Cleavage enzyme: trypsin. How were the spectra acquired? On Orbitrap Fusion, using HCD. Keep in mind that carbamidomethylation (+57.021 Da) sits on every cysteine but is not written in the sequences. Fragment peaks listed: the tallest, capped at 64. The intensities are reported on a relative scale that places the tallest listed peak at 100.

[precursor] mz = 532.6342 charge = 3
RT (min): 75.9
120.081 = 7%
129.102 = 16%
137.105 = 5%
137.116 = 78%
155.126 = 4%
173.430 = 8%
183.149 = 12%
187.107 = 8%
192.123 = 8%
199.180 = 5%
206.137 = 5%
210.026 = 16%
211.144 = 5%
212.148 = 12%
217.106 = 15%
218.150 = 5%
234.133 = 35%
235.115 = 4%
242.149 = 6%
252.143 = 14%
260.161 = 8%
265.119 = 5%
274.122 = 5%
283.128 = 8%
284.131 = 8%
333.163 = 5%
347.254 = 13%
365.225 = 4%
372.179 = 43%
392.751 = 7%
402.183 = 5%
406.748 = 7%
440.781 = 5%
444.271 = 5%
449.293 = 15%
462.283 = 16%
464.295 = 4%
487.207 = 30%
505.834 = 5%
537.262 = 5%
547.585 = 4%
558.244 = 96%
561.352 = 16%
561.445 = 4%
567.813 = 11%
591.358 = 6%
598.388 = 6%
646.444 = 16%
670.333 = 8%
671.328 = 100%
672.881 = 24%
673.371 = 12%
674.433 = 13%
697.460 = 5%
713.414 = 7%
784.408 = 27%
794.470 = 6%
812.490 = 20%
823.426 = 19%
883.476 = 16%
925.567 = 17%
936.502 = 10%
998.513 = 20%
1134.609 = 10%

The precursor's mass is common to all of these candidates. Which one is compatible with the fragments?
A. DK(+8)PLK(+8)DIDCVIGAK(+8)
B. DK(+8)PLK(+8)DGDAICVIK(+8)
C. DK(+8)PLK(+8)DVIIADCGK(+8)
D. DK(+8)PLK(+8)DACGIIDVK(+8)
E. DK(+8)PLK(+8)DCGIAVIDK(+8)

Option C, DK(+8)PLK(+8)DVIIADCGK(+8). Looking at matched b and y ions, we get 10 for A, 10 for B, 19 for C, 10 for D and 11 for E.

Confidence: confident
Matched peaks: y1-H2O = 137.116, y1 = 155.126, int. PL-CO = 183.149, int. PL = 211.144, y2 = 212.148, b2-H2O = 234.133, b2-NH3 = 235.115, b2 = 252.143, int. K(+8)PL = 347.254, int. LK(+8)D = 365.225, y3 = 372.179, b7++ = 406.748, b4-H2O = 444.271, b4 = 462.283, int. LK(+8)DV = 464.295, y4 = 487.207, y5 = 558.244, int. PLK(+8)DV = 561.352, y10++ = 567.813, b5 = 598.388, y6 = 671.328, y12++ = 672.881, int. PLK(+8)DVI = 674.433, b6 = 713.414, y7 = 784.408, b7-H2O = 794.470, b7 = 812.490, y8 = 883.476, b8 = 925.567, y9 = 998.513, y10 = 1134.609